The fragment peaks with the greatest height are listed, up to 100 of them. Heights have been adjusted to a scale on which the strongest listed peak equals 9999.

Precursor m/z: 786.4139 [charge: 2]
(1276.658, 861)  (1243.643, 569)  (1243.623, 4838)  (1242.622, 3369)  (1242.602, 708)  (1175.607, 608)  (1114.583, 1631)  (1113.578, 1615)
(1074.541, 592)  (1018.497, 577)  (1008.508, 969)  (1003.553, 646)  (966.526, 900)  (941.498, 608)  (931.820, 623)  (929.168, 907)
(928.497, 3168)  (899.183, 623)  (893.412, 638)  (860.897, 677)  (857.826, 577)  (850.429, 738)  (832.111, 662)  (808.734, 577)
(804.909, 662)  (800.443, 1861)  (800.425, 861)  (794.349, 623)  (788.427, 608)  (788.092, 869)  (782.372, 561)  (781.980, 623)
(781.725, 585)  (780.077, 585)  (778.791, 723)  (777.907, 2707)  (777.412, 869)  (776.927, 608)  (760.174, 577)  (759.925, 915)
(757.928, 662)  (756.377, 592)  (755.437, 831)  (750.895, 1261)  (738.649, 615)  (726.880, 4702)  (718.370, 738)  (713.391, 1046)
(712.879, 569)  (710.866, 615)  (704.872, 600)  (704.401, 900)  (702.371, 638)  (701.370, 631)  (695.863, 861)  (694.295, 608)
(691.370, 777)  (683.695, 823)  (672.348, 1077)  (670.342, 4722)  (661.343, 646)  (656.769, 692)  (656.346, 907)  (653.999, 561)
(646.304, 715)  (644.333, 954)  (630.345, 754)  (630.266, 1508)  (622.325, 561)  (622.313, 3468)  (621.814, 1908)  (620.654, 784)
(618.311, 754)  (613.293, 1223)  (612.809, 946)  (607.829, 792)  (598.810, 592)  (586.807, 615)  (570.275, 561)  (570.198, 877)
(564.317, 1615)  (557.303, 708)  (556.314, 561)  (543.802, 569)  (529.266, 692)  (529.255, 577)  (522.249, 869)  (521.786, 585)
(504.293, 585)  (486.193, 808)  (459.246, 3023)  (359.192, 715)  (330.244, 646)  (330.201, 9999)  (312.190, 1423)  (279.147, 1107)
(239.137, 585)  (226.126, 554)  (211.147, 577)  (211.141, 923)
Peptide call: APQPAVHVQGQEPLT
Conf.: near certain
Other possibilities: none found
Modifications: none | Elemental formula: C69H110N20O22 | Precursor mass error: +1.8 ppm | Taxon: Mus musculus
Labelled peaks:
mz,ion
330.201,y(3)
459.246,y(4)
644.333,y(6)
1008.508,y(9)
702.371,y(13) 2+
750.895,y(14) 2+
564.317,b(6)
701.370,b(7)
800.443,b(8)
928.497,b(9)
1113.578,b(11)
557.303,b(11) 2+
1242.622,b(12)
621.814,b(12) 2+
670.342,b(13) 2+
726.880,b(14) 2+
312.190,y(3)-H2O
570.275,y(5)-NH3
279.147,b(3)-H2O
612.809,b(12)-H2O 2+
613.293,b(12)-NH3 2+
661.343,b(13)-H2O 2+
718.370,b(14)-NH3 2+
777.412,p-H2O 2+
777.907,p-NH3 2+
504.293,PAVHV internal
1114.583,b(11) iso1
1243.623,b(12) iso1

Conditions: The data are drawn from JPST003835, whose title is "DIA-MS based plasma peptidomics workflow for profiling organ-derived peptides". The sample under study is from Mus musculus. The sample: material: pancreas; extract: endogenous peptide extract. The peptides under study were measured in the absence of a protease digestion step. The instrument was timsTOF HT.